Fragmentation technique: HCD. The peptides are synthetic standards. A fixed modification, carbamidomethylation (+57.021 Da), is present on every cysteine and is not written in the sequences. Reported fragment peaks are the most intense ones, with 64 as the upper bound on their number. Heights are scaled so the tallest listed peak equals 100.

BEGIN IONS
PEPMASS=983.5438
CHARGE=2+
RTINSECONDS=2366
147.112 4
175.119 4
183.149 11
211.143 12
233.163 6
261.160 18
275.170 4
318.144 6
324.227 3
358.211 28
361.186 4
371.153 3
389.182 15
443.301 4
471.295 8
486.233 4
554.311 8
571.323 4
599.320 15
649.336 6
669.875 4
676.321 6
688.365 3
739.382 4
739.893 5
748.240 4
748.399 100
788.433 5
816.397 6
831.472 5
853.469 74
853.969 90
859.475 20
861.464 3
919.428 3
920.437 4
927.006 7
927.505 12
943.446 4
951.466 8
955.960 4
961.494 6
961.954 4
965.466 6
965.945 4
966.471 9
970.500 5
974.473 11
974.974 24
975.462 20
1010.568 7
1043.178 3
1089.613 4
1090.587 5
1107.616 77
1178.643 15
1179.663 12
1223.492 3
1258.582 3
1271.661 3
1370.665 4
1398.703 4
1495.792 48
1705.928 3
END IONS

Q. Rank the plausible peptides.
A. LFPLPGYAPPPKNGIEQK (99%)

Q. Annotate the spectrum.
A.
m/z 147.11: y1
m/z 275.17: y2
m/z 688.37: y6
m/z 1010.57: y9
m/z 1107.62: y10
m/z 554.31: y10^2
m/z 1178.64: y11
m/z 1495.79: y14
m/z 748.40: y14^2
m/z 1705.93: y16
m/z 853.47: y16^2
m/z 927.01: y17^2
m/z 261.16: b2
m/z 358.21: b3
m/z 471.30: b4
m/z 788.43: b7
m/z 859.48: b8
m/z 1089.61: y10-18
m/z 1090.59: y10-17
m/z 739.38: y14-18^2
m/z 739.89: y14-17^2
m/z 233.16: a2
m/z 443.30: a4
m/z 831.47: a8
m/z 183.15: internal PL-28
m/z 211.14: internal PL
m/z 318.14: internal PGY
m/z 389.18: internal PGYA
m/z 486.23: internal PGYAP
m/z 599.32: internal PLPGYA
m/z 853.97: y16^2 M+1
m/z 927.51: y17^2 M+1

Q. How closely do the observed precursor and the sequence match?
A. The theoretical value, m/z 983.5435, yields a relative error of +0.3 ppm.

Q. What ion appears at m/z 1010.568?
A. The annotation at m/z 1010.568 is y9, which stands for the last 9 residues (PPKNGIEQK), charge 1+.